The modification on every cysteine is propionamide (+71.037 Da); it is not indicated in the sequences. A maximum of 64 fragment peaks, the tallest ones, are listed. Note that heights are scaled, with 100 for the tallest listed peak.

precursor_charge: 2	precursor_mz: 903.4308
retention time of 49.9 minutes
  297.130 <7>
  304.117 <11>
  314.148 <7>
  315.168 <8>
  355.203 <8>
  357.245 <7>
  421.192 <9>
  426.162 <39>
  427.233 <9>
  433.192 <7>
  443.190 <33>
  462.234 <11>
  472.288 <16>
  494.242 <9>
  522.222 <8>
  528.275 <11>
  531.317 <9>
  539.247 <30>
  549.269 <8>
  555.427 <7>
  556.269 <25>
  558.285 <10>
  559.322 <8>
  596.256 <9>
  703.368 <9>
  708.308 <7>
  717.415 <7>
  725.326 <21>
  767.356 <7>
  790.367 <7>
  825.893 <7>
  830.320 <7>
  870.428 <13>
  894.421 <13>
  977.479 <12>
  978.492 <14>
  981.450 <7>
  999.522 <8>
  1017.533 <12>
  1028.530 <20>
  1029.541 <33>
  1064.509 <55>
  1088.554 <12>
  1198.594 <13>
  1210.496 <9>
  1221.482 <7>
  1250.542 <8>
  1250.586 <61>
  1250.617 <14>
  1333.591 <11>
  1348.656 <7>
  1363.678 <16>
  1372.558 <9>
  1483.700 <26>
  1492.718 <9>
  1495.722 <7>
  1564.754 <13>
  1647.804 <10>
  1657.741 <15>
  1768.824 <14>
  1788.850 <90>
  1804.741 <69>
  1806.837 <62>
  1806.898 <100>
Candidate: QNAEIWSSTEETVSPK, probability 0.90
Molecular formula: C77H120N20O30 | Mass error: -0.5 ppm | Matched intensity: 30% | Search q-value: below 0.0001 | From protein: Sorbin and SH3 domain-containing protein 2 (SORBS2, O94875) | Position in protein: 363-378 | Precursor neutral mass: 1804.847 Da | Residues whose order the peaks leave open: Q1-A3, S8-E11, T12-K16
Fragment ions: {"b3": 314.148, "b4-NH3": 426.162, "b4": 443.190, "a5": 528.275, "y5": 531.317, "b5-NH3": 539.247, "b5": 556.269, "b6-NH3": 725.326, "precursor-H2O++": 894.421, "y9": 977.479, "y10": 1064.509, "y11": 1250.586, "y12": 1363.678, "y13": 1492.718}

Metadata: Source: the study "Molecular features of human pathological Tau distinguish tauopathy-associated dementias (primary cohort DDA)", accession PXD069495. Biological source: Homo sapiens. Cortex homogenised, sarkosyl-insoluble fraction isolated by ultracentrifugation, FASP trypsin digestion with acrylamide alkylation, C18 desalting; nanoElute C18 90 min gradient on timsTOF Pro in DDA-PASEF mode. Proteolysis: trypsin. Instrument for these spectra: timsTOF Pro.